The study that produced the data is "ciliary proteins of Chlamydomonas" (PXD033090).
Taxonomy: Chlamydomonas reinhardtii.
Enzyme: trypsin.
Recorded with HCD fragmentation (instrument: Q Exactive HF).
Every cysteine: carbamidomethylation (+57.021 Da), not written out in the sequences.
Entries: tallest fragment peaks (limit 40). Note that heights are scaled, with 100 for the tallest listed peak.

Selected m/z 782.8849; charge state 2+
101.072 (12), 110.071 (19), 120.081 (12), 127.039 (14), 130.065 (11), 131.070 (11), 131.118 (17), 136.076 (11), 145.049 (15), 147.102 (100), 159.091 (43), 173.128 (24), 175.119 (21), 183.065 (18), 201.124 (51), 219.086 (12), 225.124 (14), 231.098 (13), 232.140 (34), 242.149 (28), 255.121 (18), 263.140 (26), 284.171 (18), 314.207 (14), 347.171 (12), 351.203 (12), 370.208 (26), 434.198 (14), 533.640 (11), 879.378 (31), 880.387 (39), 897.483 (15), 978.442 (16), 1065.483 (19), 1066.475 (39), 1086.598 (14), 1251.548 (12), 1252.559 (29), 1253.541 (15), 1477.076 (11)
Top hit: SLIWSVGATTDSDGR (99%)
Chemical formula: C66H105N19O25; Matched intensity: 35%; Bond coverage: 9 of 14; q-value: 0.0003; Protein: Dynein axonemal heavy chain 7 (CHLRE_05g244250v5, A0A2K3DSC5); Species: Chlamydomonas reinhardtii; Peptide ends: one end was not made by the enzyme; Stretches of unproven order: S1-L2, G7-D11
Ion assignments: 175.119 y1, 232.140 y2, 347.171 y3, 434.198 y4, 879.378 y9, 978.442 y10, 1065.483 y11, 1251.548 y12, 201.124 b2, 314.207 b3, 897.483 b9-18, 173.128 a2, 159.091 imm. W